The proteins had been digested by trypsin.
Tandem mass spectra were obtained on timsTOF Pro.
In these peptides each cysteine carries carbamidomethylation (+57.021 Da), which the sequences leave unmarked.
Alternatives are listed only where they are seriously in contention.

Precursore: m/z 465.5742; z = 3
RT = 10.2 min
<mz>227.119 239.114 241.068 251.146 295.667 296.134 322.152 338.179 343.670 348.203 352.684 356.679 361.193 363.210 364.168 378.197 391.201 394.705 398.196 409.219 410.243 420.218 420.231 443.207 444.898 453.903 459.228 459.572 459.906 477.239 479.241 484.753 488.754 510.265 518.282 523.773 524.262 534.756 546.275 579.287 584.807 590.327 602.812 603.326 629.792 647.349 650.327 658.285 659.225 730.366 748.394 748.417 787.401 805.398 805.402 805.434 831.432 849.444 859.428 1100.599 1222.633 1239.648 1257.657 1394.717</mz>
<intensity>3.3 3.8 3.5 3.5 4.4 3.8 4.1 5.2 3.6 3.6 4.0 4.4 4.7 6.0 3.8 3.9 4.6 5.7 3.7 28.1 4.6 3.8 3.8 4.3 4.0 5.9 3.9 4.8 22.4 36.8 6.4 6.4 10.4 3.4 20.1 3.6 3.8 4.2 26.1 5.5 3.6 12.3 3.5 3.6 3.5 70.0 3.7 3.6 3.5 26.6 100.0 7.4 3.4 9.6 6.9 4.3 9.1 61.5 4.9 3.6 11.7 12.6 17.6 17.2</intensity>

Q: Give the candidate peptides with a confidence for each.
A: HASLHTTGLGTGSR [99%]

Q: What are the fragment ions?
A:
* 239.114 = internal HT
* 295.667 = y(6)^2
* 296.134 = b(3)
* 391.201 = b(4)-18
* 409.219 = b(4)
* 420.218 = y(4)
* 459.228 = y(5)-18
* 459.572 = prec-18^3
* 459.906 = prec-17^3
* 477.239 = y(5)
* 479.241 = b(10)-18^2
* 484.753 = y(10)-18^2
* 518.282 = a(5)
* 546.275 = b(5)
* 584.807 = y(12)-18^2
* 590.327 = y(6)
* 647.349 = y(7)
* 730.366 = b(7)-18
* 748.394 = y(8)
* 805.398 = b(8)
* 831.432 = y(9)-18
* 849.444 = y(9)
* 1239.648 = y(13)-18
* 1257.657 = y(13)
* 1394.717 = prec

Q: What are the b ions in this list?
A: b3, b4, b5 and b8.